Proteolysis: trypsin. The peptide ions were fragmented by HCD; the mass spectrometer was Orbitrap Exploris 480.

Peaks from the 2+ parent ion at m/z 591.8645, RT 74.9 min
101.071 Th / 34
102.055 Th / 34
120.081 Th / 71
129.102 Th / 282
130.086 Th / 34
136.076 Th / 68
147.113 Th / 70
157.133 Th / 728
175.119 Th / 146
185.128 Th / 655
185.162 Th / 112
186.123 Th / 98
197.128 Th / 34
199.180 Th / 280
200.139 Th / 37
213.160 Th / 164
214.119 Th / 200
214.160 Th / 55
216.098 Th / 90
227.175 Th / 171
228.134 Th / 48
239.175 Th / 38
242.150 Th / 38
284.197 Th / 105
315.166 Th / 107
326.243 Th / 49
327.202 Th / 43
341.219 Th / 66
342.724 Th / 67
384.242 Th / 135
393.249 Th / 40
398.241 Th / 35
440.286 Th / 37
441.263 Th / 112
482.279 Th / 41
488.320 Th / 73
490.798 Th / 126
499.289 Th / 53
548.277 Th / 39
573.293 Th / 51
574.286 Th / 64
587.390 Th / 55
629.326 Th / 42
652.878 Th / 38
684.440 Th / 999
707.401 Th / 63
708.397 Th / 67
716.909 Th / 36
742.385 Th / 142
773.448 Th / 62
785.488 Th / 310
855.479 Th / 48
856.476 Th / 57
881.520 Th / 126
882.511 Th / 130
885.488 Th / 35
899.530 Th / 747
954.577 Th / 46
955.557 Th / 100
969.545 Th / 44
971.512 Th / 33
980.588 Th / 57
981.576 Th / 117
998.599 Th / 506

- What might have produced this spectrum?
  AIVNTPVSLIR
Conf.: secure
Competing matches: none in contention

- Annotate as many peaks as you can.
  157.133: a2, 175.119: y1, 185.128: b2, 186.123: int VN-CO, 197.128: int PV, 199.180: int LI-CO, 213.160: int IV, 214.119: int VN, 214.160: int IV isotope, 216.098: int NT, 227.175: int LI, 284.197: b3, 315.166: int VNT, 327.202: int IVN, 342.724: y6++, 384.242: y7-H2O++, 393.249: y7++, 398.241: b4, 441.263: y8-H2O++, 488.320: y4, 490.798: y9-H2O++, 499.289: b5, 587.390: y5, 684.440: y6, 785.488: y7, 881.520: y8-H2O, 882.511: y8-NH3, 899.530: y8, 980.588: y9-H2O, 981.576: y9-NH3, 998.599: y9